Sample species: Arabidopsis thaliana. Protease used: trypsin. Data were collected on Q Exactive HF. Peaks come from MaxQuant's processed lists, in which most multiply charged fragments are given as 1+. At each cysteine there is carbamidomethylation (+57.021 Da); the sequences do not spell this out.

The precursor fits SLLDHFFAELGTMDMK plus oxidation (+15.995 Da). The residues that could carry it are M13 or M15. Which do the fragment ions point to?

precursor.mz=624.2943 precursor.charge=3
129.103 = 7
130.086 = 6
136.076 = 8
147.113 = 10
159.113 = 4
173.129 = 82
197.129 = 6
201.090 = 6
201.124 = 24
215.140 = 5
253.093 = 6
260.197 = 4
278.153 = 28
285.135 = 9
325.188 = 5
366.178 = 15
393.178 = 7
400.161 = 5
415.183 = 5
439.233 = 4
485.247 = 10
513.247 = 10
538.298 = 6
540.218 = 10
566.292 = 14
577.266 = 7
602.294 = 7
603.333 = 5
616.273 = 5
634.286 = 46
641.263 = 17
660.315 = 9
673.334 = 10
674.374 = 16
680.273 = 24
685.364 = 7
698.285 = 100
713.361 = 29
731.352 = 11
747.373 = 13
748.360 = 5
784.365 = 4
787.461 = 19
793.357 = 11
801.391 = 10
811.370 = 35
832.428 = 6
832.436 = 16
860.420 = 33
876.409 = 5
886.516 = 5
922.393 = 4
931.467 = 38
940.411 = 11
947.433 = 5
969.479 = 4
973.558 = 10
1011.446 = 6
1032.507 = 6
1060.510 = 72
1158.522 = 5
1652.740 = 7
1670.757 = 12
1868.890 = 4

The ions y2 at 278.153 and y3 at 393.178 fit M13 and not M15. The modification is located at M13, i.e. SLLDHFFAELGTM[+15.9949]DMK.

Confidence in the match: 99%
Assigned peaks:
  147.11 y1
  278.15 y2
  393.18 y3
  540.22 y4
  641.26 y5
  698.29 y6
  811.37 y7
  940.41 y8
  1011.45 y9
  1158.52 y10
  1670.76 y14
  201.12 b2
  566.29 b5
  713.36 b6
  860.42 b7
  931.47 b8
  1060.51 b9
  129.10 y1-H2O
  130.09 y1-NH3
  577.27 y5-CH4SO
  634.29 y6-CH4SO
  680.27 y6-H2O
  747.37 y7-CH4SO
  793.36 y7-H2O
  876.41 y8-CH4SO
  922.39 y8-H2O
  1652.74 y14-H2O
  173.13 a2
  538.30 a5
  685.36 a6
  832.44 a7
  253.09 int DH
  285.14 int HF
  366.18 int LDH
  400.16 int DHF
  513.25 int LDHF